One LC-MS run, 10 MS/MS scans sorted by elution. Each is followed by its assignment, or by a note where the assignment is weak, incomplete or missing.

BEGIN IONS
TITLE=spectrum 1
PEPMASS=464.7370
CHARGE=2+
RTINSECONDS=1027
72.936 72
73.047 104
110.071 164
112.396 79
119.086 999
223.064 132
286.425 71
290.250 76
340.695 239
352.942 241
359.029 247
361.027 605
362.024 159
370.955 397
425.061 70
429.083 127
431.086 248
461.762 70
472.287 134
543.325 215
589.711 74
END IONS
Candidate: M(ox)THASIPR
Match probability: 0.90
Interpreted peaks: 110.071 [Imm-H], 340.695 [y6²⁺], 472.287 [y4], 543.325 [y5]

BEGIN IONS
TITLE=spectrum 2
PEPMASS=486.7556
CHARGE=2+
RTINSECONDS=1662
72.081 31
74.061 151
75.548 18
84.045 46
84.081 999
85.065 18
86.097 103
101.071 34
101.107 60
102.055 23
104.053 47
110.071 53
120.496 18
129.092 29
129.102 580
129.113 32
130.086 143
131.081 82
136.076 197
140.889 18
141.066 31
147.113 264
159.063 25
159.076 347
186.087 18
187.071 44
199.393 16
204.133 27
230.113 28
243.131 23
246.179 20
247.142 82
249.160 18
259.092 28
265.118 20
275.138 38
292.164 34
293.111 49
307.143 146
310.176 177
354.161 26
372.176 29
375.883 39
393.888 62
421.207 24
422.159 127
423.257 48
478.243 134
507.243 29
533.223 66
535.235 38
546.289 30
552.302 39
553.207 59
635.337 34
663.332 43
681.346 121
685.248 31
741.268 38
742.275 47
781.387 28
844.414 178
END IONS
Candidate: KYEEIYK
Match probability: 0.99
Interpreted peaks: 84.045 [Imm-E-H2O], 84.081 [Imm-K-NH3], 86.097 [Imm-L/I], 101.107 [a1], 102.055 [Imm-E], 129.102 [y1-H2O], 130.086 [y1-NH3], 136.076 [Imm-Y], 147.113 [y1], 275.138 [b2-NH3], 292.164 [b2], 310.176 [y2], 372.176 [int. EEI], 421.207 [b3], 422.159 [int. YEE], 423.257 [y3], 478.243 [precursor-NH3²⁺], 533.223 [b4-NH3], 535.235 [int. YEEI], 552.302 [y4], 635.337 [a5], 663.332 [b5], 681.346 [y5], 844.414 [y6]

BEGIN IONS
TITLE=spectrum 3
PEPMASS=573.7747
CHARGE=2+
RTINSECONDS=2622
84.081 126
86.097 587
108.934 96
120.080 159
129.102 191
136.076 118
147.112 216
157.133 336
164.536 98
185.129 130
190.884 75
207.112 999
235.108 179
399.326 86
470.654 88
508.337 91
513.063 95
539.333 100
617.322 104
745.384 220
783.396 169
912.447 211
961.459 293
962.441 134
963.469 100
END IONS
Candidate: SFEEDAAHIK
Match probability: 0.90
Interpreted peaks: 84.081 [Imm-K-NH3], 86.097 [Imm-L/I], 120.080 [Imm-F], 129.102 [y1-H2O], 147.112 [y1], 207.112 [a2], 235.108 [b2], 539.333 [y5], 783.396 [y7], 912.447 [y8]

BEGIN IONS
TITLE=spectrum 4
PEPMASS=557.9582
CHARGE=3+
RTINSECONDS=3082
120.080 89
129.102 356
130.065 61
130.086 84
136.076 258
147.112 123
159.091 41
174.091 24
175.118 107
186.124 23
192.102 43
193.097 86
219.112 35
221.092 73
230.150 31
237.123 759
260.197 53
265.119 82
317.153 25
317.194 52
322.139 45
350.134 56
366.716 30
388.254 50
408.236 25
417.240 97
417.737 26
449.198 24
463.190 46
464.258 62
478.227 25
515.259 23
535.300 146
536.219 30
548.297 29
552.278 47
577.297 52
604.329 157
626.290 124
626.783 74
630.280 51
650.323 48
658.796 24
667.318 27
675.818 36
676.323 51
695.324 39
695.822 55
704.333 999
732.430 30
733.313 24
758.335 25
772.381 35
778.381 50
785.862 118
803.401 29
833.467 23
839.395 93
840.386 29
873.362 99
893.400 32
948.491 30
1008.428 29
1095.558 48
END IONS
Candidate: KGYEVFDTKTDGAIK
Match probability: 0.99
Interpreted peaks: 120.080 [Imm-F], 129.102 [y1-H2O], 130.086 [y1-NH3], 136.076 [Imm-Y], 147.112 [y1], 186.124 [b2], 260.197 [y2], 350.134 [int. GYE], 366.716 [y7²⁺], 388.254 [y4], 408.236 [y8-H2O²⁺], 417.240 [y8²⁺], 478.227 [b4], 515.259 [y14³⁺], 548.297 [y10²⁺], 552.278 [precursor-NH3³⁺], 577.297 [b5], 604.329 [y6], 732.430 [y7], 772.381 [y14²⁺], 833.467 [y8], 839.395 [b7], 948.491 [y9], 1095.558 [y10]
Probably mixed in: TYGVSRDDQDAFAAR [z=3] - 175.118 [y1], 265.119 [b2], 317.194 [y3], 322.139 [b3], 464.258 [y4], 535.300 [y5], 650.323 [y6], 778.381 [y7]

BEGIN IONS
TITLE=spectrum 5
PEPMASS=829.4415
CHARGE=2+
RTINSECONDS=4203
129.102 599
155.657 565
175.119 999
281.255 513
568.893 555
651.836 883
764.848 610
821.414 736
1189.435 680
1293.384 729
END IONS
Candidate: KIDEERLEEVIER
Match probability: 0.60
Interpreted peaks: 175.119 [y1]

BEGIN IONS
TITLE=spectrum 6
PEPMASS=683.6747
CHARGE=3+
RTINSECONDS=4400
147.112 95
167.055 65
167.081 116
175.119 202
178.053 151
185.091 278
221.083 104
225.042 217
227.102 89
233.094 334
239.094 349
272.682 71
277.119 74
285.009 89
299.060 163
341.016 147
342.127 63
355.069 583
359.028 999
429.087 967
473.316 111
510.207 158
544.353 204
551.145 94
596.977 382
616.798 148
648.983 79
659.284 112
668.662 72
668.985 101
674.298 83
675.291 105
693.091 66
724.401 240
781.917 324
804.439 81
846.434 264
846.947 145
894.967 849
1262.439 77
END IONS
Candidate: EMPEDGYRGEDIIAIGKR
Match probability: 0.90
Interpreted peaks: 175.119 [y1], 233.094 [a2], 272.682 [y5²⁺], 342.127 [int. PED], 473.316 [y4], 544.353 [y5], 596.977 [y16³⁺], 724.401 [y13²⁺], 781.917 [y14²⁺], 846.434 [y15²⁺], 894.967 [y16²⁺], 1262.439 [b11-NH3]

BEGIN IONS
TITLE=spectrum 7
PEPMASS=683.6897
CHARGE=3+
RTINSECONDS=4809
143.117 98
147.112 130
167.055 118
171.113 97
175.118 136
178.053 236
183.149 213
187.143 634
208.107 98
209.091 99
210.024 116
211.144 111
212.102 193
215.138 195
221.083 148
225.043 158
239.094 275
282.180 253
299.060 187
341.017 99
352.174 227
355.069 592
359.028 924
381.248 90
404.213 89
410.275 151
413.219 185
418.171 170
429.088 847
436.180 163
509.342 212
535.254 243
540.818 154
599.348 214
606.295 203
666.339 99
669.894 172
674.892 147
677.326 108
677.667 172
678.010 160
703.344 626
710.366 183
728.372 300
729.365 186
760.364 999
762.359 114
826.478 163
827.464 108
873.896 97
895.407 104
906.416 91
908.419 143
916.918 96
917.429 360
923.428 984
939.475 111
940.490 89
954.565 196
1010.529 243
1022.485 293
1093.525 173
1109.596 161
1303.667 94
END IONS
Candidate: QPGSTFKPLAVYGPAMQEK
Match probability: 0.99
Interpreted peaks: 147.112 [y1], 208.107 [b2-H2O], 209.091 [b2-NH3], 282.180 [int. PLA], 352.174 [y6²⁺], 381.248 [int. PLAV], 404.213 [y3], 410.275 [int. KPLA], 413.219 [b8-H2O²⁺], 535.254 [y4], 606.295 [y5], 678.010 [precursor-NH3³⁺], 703.344 [y6], 728.372 [b7-H2O], 760.364 [y7], 923.428 [y8], 1010.529 [b10-NH3], 1093.525 [y10], 1109.596 [b11-NH3], 1303.667 [y12]

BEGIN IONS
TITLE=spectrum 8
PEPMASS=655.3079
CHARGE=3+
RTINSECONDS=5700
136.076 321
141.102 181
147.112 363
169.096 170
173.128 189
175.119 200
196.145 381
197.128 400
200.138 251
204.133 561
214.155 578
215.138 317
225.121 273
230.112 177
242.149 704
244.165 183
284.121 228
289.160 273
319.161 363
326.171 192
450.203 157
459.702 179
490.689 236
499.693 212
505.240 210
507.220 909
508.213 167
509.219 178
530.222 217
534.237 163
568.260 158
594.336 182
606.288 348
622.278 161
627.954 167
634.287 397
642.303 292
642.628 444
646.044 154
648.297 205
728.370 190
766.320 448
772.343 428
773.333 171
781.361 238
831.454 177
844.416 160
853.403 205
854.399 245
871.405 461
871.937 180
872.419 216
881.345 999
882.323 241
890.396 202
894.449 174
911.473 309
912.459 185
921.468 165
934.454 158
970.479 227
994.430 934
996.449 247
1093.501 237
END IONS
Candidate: EITQGGADVVIDC(cam)VGMDGK
Match probability: 0.99
Interpreted peaks: 147.112 [y1], 204.133 [y2], 215.138 [a2], 225.121 [b2-H2O], 230.112 [int. TQ], 319.161 [y3], 326.171 [b3-H2O], 450.203 [y4], 507.220 [y5], 606.288 [y6], 766.320 [y7], 772.343 [b8], 853.403 [b9-H2O], 871.405 [b9], 881.345 [y8], 970.479 [b10], 994.430 [y9], 1093.501 [y10]

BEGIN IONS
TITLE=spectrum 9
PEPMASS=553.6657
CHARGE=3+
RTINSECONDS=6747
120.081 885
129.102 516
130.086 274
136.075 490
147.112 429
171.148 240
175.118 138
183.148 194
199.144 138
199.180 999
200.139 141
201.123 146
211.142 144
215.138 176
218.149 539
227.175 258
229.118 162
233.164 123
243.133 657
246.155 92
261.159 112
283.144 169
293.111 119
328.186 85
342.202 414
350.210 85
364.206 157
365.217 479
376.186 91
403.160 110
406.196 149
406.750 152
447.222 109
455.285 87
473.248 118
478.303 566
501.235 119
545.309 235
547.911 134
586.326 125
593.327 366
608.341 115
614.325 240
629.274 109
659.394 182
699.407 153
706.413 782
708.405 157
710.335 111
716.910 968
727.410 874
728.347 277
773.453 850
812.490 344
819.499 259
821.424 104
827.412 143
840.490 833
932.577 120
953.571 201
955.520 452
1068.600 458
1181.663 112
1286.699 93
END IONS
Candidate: IIDRTQLILDIFAK
Match probability: 0.99
Interpreted peaks: 120.081 [Imm-F], 129.102 [y1-H2O], 130.086 [y1-NH3], 147.112 [y1], 199.180 [a2], 200.139 [y2-H2O], 201.123 [y2-NH3], 218.149 [y2], 227.175 [b2], 229.118 [int. ID], 233.164 [int. IF-CO], 261.159 [int. IF], 342.202 [b3], 364.206 [b6²⁺], 365.217 [y3], 376.186 [int. DIF], 447.222 [int. DIFA], 455.285 [int. LILD], 478.303 [y4], 593.327 [y5], 659.394 [y11²⁺], 706.413 [y6], 708.405 [y12-NH3²⁺], 716.910 [y12²⁺], 727.410 [b6], 773.453 [y13²⁺], 819.499 [y7], 840.490 [b7], 932.577 [y8], 953.571 [b8]

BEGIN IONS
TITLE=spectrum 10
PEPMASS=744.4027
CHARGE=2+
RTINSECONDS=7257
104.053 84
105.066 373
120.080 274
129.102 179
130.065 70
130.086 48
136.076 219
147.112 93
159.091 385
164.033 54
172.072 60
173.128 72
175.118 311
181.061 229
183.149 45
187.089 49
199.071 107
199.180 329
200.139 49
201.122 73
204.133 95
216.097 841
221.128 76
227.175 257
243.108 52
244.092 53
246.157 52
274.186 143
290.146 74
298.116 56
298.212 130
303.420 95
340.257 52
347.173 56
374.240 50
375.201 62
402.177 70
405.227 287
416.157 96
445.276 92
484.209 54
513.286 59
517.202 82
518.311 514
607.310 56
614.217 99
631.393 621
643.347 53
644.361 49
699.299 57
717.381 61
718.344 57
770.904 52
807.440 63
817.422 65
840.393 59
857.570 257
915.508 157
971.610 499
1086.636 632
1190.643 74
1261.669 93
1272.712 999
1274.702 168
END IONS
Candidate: SQWDNLLILMVR
Match probability: 0.99
Interpreted peaks: 104.053 [Imm-M], 159.091 [Imm-W], 175.118 [y1], 199.071 [b2-NH3], 199.180 [int. LL-CO], 216.097 [b2], 227.175 [int. LL], 274.186 [y2], 340.257 [int. LLI], 402.177 [b3], 405.227 [y3], 416.157 [int. WDN], 517.202 [b4], 518.311 [y4], 614.217 [b5-NH3], 631.393 [y5], 840.393 [b7-NH3], 857.570 [y7], 971.610 [y8], 1086.636 [y9], 1272.712 [y10]

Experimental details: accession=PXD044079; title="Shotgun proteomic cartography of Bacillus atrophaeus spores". Sampled organism(s): Bacillus atrophaeus ATCC 9372. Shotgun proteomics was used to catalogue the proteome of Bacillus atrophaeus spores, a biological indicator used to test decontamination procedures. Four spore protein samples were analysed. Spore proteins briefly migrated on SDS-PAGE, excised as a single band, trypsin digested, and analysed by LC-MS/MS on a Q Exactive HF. Recorded for this sample: strain: ATCC 9372; material: spores; extract: SDS-PAGE single band, trypsin digest. Cleaved with trypsin. Note that the instrument was Q Exactive HF.